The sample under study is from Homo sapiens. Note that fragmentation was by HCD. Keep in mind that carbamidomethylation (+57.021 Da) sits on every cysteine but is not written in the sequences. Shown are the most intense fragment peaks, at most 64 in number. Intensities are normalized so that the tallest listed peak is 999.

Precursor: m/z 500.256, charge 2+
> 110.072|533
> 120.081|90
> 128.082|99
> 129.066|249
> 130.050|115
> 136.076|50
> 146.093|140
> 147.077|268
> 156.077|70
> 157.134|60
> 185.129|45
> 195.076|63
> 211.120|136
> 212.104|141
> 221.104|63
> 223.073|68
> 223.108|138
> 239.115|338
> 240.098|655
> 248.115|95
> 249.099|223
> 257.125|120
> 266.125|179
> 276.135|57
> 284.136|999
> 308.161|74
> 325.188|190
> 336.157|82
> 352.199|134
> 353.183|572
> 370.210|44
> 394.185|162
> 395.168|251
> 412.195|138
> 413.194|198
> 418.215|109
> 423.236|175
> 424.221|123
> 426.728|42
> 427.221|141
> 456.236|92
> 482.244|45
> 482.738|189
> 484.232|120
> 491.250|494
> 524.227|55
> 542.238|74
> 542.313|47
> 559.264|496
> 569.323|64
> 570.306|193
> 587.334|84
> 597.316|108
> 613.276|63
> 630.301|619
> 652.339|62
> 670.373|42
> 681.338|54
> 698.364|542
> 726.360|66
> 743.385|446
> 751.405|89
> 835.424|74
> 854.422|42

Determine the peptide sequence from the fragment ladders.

The 2+ precursor at m/z 500.256 corresponds to a neutral mass of 998.497 Da.

y ions in order from the C-terminus, measured from water plus a proton (19.018):
y1 147.077: +128.059 = Q
y2 284.136: +137.059 = H
y3 412.195: +128.059 = Q
y4 559.264: +147.069 = F
y5 630.301: +71.037 = A
y6 743.385: +113.084 = L/I
Difference between MH+ and the last y ion: 256.12 = maybe Q + Q

b ladder (N-terminus first), start = proton (1.007):
b2 257.125: +256.118 = maybe Q + Q
b3 370.210: +113.085 = L/I

These singly charged ions give only part of the sequence: <gap 256.118>LAFQHQ. L stands for leucine or isoleucine, which have the same mass.

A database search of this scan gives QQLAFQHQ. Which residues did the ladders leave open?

256.118 Da is QQ, whose residues add up to 256.117.
Peptide mass: 998.493 Da (calculated).

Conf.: 0.99
Marked peaks:
147.077,y1
284.136,y2
412.195,y3
559.264,y4
630.301,y5
743.385,y6
257.125,b2
370.210,b3
427.221,b7^2
129.066,y1-H2O
130.050,y1-NH3
266.125,y2-H2O
394.185,y3-H2O
395.168,y3-NH3
542.238,y4-NH3
613.276,y5-NH3
726.360,y6-NH3
854.422,y7-NH3
239.115,b2-H2O
240.098,b2-NH3
352.199,b3-H2O
353.183,b3-NH3
423.236,b4-H2O
424.221,b4-NH3
570.306,b5-H2O
698.364,b6-H2O
835.424,b7-H2O
418.215,b7-H2O^2
491.250,p-H2O^2
157.134,internal LA-CO
185.129,internal LA
276.135,internal FQ
413.194,internal FQH
484.232,internal AFQH
110.072,immonium H
120.081,immonium F